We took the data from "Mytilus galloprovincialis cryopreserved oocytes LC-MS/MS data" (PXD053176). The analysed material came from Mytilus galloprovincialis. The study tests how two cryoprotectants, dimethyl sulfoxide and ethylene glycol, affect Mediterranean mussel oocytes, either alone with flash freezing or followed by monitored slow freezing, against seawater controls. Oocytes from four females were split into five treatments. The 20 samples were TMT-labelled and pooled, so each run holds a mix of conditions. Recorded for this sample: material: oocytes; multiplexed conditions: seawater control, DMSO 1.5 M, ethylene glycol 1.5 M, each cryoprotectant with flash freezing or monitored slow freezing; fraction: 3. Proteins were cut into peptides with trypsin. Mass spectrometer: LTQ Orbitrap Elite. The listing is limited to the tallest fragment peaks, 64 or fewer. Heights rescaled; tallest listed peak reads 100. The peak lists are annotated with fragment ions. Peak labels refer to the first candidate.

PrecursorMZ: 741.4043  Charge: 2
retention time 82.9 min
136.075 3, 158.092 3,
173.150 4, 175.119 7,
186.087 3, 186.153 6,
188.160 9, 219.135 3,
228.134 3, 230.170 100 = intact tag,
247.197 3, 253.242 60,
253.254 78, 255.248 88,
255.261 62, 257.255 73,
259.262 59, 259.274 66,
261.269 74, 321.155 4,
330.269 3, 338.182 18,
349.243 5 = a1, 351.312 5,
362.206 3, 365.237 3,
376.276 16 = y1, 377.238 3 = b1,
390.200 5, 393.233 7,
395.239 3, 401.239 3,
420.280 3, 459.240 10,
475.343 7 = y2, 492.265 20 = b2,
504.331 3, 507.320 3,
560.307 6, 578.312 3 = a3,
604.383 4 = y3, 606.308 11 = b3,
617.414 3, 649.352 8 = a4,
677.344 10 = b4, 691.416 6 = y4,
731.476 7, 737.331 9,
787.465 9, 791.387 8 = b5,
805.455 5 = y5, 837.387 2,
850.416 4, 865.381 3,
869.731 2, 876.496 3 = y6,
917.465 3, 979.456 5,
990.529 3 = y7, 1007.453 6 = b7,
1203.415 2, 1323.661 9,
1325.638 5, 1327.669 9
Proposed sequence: (tmt)-FDNANSEVK(tmt)
Estimated confidence: good, 90%
Mods: a TMT 6/10/11-plex tag on the N-terminus and a TMT 6/10/11-plex tag on K9
Monoisotopic mass: 1480.7928 Da
Precursor mass error: +0.9 ppm
Bond coverage: 8 of 8
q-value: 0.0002
Source protein: V-type H+-transporting ATPase subunit H (MGAL_10B022895, A0A8B6BNK0)
Location: 92-100
Species: Mytilus galloprovincialis
Observed mass: 1480.794 Da
Stretches of unproven order: none